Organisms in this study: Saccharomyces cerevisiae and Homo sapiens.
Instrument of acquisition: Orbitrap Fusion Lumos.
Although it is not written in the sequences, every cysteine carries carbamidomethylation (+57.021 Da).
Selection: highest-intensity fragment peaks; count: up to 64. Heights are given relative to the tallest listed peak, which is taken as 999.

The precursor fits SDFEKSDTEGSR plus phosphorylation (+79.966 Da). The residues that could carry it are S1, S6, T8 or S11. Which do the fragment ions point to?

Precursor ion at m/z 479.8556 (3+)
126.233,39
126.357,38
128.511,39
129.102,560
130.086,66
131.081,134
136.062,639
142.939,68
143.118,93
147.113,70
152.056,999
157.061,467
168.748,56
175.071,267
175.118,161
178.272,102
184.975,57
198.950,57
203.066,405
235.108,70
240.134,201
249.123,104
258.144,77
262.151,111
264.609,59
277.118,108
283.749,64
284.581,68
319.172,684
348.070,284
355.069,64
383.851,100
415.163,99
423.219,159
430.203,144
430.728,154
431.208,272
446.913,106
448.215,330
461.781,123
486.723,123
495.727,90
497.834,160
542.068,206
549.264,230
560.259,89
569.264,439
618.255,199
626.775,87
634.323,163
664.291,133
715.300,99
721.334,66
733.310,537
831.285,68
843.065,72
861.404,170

Site: S6. Peptide: SDFEKS[Phospho]DTEGSR. Ion(s) y5 at 549.264 and y6 at 664.291: match for S6, no match for T8. Placement on S6 fits b2 at 203.066, y10++ at 618.255 and y7 at 831.285; placement on S1 does not. When tested against y3 at 319.172, y4 at 448.215 and y5 at 549.264, the placement at S6 holds and the placement at S11 does not.

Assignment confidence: 99%
Peak annotations: 175.12: y1 +R | 262.15: y2 +S | 319.17: y3 +G | 448.22: y4 +E | 549.26: y5 +T | 664.29: y6 +D | 831.29: y7 +S[Phospho] | 618.26: y10++ +FEK | 203.07: b2 +SD | 430.20: y4-H2O | 733.31: y7-H3PO4 | 861.40: y8-H3PO4 | 431.21: y8-H3PO4++ | 495.73: y9-H3PO4++ | 569.26: y10-H3PO4++ | 626.78: y11-H3PO4++ | 175.07: a2 | 240.13: int(EK-H2O) | 249.12: int(FE-CO) | 258.14: int(EK) | 277.12: int(FE)